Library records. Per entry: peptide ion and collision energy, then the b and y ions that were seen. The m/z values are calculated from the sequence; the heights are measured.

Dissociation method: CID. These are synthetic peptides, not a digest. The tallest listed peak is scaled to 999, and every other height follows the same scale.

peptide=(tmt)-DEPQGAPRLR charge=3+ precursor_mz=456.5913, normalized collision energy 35
1. (175.119, 110) [y(1)+]
2. (271.182, 80) [y(4)++]
3. (288.203, 40) [y(2)+]
4. (306.701, 40) [y(5)++]
5. (335.211, 80) [y(6)++]
6. (345.197, 340) [b(1)+]
7. (399.241, 30) [y(7)++]
8. (444.304, 30) [y(3)+]
9. (447.767, 999) [y(8)++]
10. (474.240, 899) [b(2)+]
11. (512.288, 340) [y(9)++]
12. (540.785, 180) [b(8)++]
13. (541.357, 270) [y(4)+]
14. (571.292, 70) [b(3)+]
15. (597.327, 230) [b(9)++]
16. (612.394, 10) [y(5)+]
17. (669.415, 90) [y(6)+]
18. (699.351, 40) [b(4)+]
19. (756.373, 110) [b(5)+]
20. (827.410, 40) [b(6)+]

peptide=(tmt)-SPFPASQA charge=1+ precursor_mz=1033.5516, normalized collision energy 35
1. (305.146, 20) [y(3)+]
2. (317.202, 90) [b(1)+]
3. (414.255, 20) [b(2)+]
4. (473.235, 719) [y(5)+]
5. (561.323, 999) [b(3)+]
6. (620.304, 80) [y(6)+]
7. (658.376, 40) [b(4)+]
8. (717.357, 899) [y(7)+]
9. (729.413, 519) [b(5)+]
10. (816.445, 460) [b(6)+]
11. (944.504, 839) [b(7)+]

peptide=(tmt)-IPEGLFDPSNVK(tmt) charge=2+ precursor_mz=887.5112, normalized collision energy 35
1. (343.254, 180) [b(1)+]
2. (376.276, 140) [y(1)+]
3. (444.753, 10) [y(6)++]
4. (475.344, 40) [y(2)+]
5. (569.350, 80) [b(3)+]
6. (574.829, 10) [y(8)++]
7. (589.387, 40) [y(3)+]
8. (603.340, 40) [y(9)++]
9. (626.371, 40) [b(4)+]
10. (676.419, 20) [y(4)+]
11. (716.388, 150) [y(11)++]
12. (739.455, 80) [b(5)+]
13. (773.472, 999) [y(5)+]
14. (1001.551, 669) [b(7)+]
15. (1035.567, 60) [y(7)+]
16. (1148.651, 50) [y(8)+]
17. (1185.635, 10) [b(9)+]
18. (1205.673, 80) [y(9)+]
19. (1299.678, 30) [b(10)+]
20. (1334.715, 10) [y(10)+]
21. (1398.747, 70) [b(11)+]
22. (1431.768, 340) [y(11)+]

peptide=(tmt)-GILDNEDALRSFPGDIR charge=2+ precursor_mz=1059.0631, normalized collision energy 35
1. (400.276, 20) [b(2)+]
2. (513.360, 20) [b(3)+]
3. (530.799, 10) [y(9)++]
4. (557.304, 30) [y(5)+]
5. (566.317, 20) [y(10)++]
6. (628.387, 300) [b(4)+]
7. (663.864, 20) [b(10)++]
8. (704.373, 20) [y(6)+]
9. (742.430, 40) [b(5)+]
10. (745.373, 130) [y(13)++]
11. (780.915, 20) [b(12)++]
12. (791.405, 50) [y(7)+]
13. (802.887, 10) [y(14)++]
14. (829.441, 10) [b(13)++]
15. (859.429, 60) [y(15)++]
16. (871.472, 60) [b(6)+]
17. (915.971, 150) [y(16)++]
18. (947.506, 20) [y(8)+]
19. (972.007, 50) [b(16)++]
20. (986.499, 400) [b(7)+]
21. (1131.627, 280) [y(10)+]
22. (1170.620, 10) [b(9)+]
23. (1246.654, 50) [y(11)+]
24. (1326.721, 40) [b(10)+]
25. (1375.696, 10) [y(12)+]
26. (1413.754, 20) [b(11)+]
27. (1489.739, 230) [y(13)+]
28. (1560.822, 40) [b(12)+]
29. (1714.896, 10) [b(14)+]
30. (1717.850, 10) [y(15)+]
31. (1829.923, 999) [b(15)+]
32. (1830.934, 629) [y(16)+]
33. (1943.007, 50) [b(16)+]

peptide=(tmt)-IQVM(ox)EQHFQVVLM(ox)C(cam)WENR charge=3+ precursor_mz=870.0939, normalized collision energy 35
1. (289.162, 10) [y(2)+]
2. (343.254, 80) [b(1)+]
3. (471.313, 20) [b(2)+]
4. (556.292, 100) [b(7)++]
5. (570.381, 40) [b(3)+]
6. (604.284, 20) [y(4)+]
7. (629.826, 100) [b(8)++]
8. (693.856, 120) [b(9)++]
9. (717.417, 20) [b(4)+]
10. (743.390, 210) [b(10)++]
11. (749.352, 20) [y(11)++]
12. (764.314, 70) [y(5)+]
13. (792.924, 150) [b(11)++]
14. (817.882, 60) [y(12)++]
15. (846.459, 80) [b(5)+]
16. (849.466, 999) [b(12)++]
17. (881.911, 20) [y(13)++]
18. (911.350, 80) [y(6)+]
19. (922.984, 20) [b(13)++]
20. (974.518, 70) [b(6)+]
21. (1002.999, 10) [b(14)++]
22. (1019.950, 10) [y(15)++]
23. (1024.434, 80) [y(7)+]
24. (1069.484, 10) [y(16)++]
25. (1111.577, 20) [b(7)+]
26. (1123.502, 100) [y(8)+]
27. (1133.514, 20) [y(17)++]
28. (1160.560, 40) [b(16)++]
29. (1217.581, 30) [b(17)++]
30. (1222.571, 50) [y(9)+]
31. (1350.629, 50) [y(10)+]
32. (1497.698, 20) [y(11)+]
33. (1584.841, 10) [b(11)+]

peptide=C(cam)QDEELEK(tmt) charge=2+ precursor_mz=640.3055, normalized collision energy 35
1. (289.096, 200) [b(2)+]
2. (374.226, 10) [y(4)++]
3. (376.276, 719) [y(1)+]
4. (404.123, 110) [b(3)+]
5. (438.747, 30) [y(5)++]
6. (496.261, 60) [y(6)++]
7. (505.318, 699) [y(2)+]
8. (533.166, 190) [b(4)+]
9. (560.290, 310) [y(7)++]
10. (618.402, 999) [y(3)+]
11. (662.209, 190) [b(5)+]
12. (747.445, 280) [y(4)+]
13. (775.293, 250) [b(6)+]
14. (876.488, 180) [y(5)+]
15. (904.335, 340) [b(7)+]
16. (991.515, 350) [y(6)+]

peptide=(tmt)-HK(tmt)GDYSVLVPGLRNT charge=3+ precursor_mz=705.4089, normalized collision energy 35
1. (329.188, 30) [y(6)++]
2. (362.747, 40) [b(2)++]
3. (367.229, 30) [b(1)+]
4. (391.258, 20) [b(3)++]
5. (448.771, 999) [b(4)++]
6. (503.294, 20) [y(4)+]
7. (530.303, 100) [b(5)++]
8. (560.315, 70) [y(5)+]
9. (573.819, 150) [b(6)++]
10. (609.846, 200) [y(11)++]
11. (623.353, 569) [b(7)++]
12. (657.368, 689) [y(6)+]
13. (667.359, 20) [y(12)++]
14. (679.895, 929) [b(8)++]
15. (729.429, 519) [b(9)++]
16. (756.436, 130) [y(7)+]
17. (806.467, 40) [b(11)++]
18. (863.009, 20) [b(12)++]
19. (869.520, 170) [y(8)+]
20. (874.499, 100) [y(14)++]
21. (896.535, 10) [b(4)+]
22. (941.059, 20) [b(13)++]
23. (968.589, 50) [y(9)+]
24. (1055.621, 40) [y(10)+]
25. (1218.684, 200) [y(11)+]
26. (1390.733, 10) [y(13)+]
27. (1457.852, 10) [b(9)+]